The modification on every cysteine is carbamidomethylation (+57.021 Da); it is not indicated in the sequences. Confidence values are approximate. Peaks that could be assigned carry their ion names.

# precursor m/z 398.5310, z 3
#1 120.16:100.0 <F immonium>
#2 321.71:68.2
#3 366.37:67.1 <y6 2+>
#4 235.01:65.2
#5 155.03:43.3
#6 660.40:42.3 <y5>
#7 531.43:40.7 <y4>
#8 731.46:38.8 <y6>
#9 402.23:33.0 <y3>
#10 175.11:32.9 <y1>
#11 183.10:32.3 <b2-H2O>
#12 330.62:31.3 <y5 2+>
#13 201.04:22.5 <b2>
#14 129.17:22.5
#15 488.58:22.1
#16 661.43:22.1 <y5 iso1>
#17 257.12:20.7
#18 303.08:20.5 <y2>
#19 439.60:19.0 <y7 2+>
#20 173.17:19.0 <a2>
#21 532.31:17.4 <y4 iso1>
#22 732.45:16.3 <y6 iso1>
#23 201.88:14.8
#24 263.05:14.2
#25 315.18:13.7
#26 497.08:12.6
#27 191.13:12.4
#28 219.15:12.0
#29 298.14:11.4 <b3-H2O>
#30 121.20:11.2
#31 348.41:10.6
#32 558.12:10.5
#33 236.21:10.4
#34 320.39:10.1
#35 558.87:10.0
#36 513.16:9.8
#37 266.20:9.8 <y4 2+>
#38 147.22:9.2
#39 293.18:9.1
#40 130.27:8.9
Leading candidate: EADFAEEVKR [99%]
Molecular formula: C51H80N14O19
Calculated monoisotopic mass: 1192.5724 Da
Explained intensity: 58%
Cleavages seen: 8 of 9
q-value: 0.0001
Order taken from the database: E1-A2

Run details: Sample organism: Methylorubrum extorquens PA1. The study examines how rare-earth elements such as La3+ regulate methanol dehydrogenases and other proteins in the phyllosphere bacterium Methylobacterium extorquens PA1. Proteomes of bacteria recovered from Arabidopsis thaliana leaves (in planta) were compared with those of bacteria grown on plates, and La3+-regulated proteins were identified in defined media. Protease for the digest: trypsin. Acquisition details: instrument Orbitrap Fusion, fragmentation HCD. Low-resolution MS/MS; allow 0.5 m/z on fragment masses.